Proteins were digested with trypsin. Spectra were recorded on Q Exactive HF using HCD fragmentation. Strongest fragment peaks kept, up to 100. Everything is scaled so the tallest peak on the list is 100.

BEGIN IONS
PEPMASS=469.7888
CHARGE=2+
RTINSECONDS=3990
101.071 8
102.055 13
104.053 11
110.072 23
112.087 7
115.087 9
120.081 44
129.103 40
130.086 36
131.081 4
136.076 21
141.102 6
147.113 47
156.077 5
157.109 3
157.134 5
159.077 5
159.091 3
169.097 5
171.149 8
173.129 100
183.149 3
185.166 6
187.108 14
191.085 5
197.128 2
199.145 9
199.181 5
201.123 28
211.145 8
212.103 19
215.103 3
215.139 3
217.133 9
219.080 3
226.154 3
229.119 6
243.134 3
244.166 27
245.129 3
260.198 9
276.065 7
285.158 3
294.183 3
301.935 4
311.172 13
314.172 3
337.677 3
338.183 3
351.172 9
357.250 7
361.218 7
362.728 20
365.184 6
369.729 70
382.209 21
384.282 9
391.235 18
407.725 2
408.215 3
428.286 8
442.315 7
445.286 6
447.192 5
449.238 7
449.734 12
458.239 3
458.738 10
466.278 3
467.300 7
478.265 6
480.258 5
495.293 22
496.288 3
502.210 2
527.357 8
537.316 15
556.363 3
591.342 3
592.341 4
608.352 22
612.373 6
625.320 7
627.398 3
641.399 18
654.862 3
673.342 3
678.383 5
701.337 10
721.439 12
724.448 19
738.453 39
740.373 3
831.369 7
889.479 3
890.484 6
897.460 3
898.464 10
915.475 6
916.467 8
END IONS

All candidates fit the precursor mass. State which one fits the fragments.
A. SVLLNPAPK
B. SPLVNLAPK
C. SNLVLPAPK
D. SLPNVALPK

D, i.e. SLPNVALPK. Tally of matched b and y ions: 3 for A, 4 for B, 2 for C and 9 for D.

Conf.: 0.99
Ion assignments: 129.103 (y1-H2O) | 130.086 (y1-NH3) | 147.113 (y1) | 173.129 (a2) | 201.123 (b2) | 226.154 (y2-H2O) | 244.166 (y2) | 285.158 (int(NVA)) | 311.172 (int(PNV)) | 357.250 (y3) | 361.218 (y7-NH3(2+)) | 369.729 (y7(2+)) | 382.209 (int(PNVA)) | 428.286 (y4) | 495.293 (int(PNVAL)) | 527.357 (y5) | 641.399 (y6) | 678.383 (b7-NH3) | 738.453 (y7)